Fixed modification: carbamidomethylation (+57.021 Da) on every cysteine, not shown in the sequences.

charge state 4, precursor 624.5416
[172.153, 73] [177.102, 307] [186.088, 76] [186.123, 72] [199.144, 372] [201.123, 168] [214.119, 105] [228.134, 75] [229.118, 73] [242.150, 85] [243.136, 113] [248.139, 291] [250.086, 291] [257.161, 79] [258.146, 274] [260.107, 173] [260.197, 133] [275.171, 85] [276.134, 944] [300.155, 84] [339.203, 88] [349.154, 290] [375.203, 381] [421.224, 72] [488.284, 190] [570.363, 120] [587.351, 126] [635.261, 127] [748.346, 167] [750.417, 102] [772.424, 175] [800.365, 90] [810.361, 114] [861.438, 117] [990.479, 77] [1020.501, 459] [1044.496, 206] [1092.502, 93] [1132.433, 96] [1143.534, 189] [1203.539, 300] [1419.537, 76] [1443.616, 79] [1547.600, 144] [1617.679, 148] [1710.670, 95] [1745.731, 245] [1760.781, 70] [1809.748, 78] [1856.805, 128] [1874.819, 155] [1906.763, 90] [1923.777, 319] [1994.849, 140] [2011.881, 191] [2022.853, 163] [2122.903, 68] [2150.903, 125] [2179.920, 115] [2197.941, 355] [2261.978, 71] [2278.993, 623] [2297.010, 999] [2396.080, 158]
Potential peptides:
1. VVVGEHNLSQNDGTEQYVNVQK with a calcium ion in place of two protons (+37.947 Da) (unlocalised): 90%
From protein: Chymotrypsin-like elastase family member 1 (Cela1, Q91X79) | Organism: Mus musculus
Peak labels: y20 = 2297.01 | y20-H2O = 2278.99 | b2 = 199.14 | y19 = 2197.94 | y2-NH3 = 258.15 | b16 = 1745.73 | y17 = 2011.88 | y4 = 488.28 | y21 = 2396.08 | y16 = 1874.82 | b15 = 1617.68 | y17-NH3 = 1994.85 | y16-H2O = 1856.81 | y5 = 587.35 | y19-H2O = 2179.92 | y6 = 750.42 | y2 = 275.17 | y2-H2O = 257.16 | y15 = 1760.78 | y18-H2O = 2122.90

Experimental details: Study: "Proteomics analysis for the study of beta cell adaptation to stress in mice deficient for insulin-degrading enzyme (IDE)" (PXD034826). The sample comes from Mus musculus. Recorded for this sample: strain: NOD; material: pancreatic islets. Protein digestion was performed with trypsin. Analysis was carried out on timsTOF. Note that fragments of known charge are reported as if singly charged.